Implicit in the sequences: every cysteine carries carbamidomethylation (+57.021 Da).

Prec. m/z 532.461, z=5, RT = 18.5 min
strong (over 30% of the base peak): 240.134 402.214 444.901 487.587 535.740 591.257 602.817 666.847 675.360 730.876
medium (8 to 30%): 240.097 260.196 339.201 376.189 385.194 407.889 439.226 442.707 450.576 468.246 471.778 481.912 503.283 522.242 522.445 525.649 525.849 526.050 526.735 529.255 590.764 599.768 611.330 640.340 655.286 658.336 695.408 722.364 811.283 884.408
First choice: (-17.03)-QKVEKVKHEDQQQGEDEHQDKI
Confidence: secure
Modifications: cyclisation to pyroglutamate on the N-terminus
Formula: C111H176N34O42
Calculated mass: 2657.2681 Da
Protein: Beta-casein (CSN2, P05814)
Protein positions: 34-55
Organism: Homo sapiens
Explained peaks: 240.134 = b_2; 260.196 = y_2; 339.201 = b_3; 376.189 = y_6-H2O^2; 385.194 = y_6^2; 402.214 = b_10^3; 442.707 = y_7^2; 444.901 = b_11^3; 468.246 = b_4; 471.778 = b_8-H2O^2; 487.587 = b_12^3; 503.283 = y_4; 526.735 = y_9-H2O^2; 535.740 = y_9^2; 590.764 = y_10-H2O^2; 591.257 = y_10-NH3^2; 599.768 = y_10^2; 602.817 = b_10^2; 640.340 = y_5; 658.336 = b_11-NH3^2; 666.847 = b_11^2; 695.408 = b_6; 722.364 = b_12-NH3^2; 730.876 = b_12^2; 884.408 = y_7

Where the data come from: Derived from Homo sapiens. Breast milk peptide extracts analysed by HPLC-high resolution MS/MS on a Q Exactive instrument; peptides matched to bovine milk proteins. Recorded for this sample: material: breast milk. Fragmented using HCD.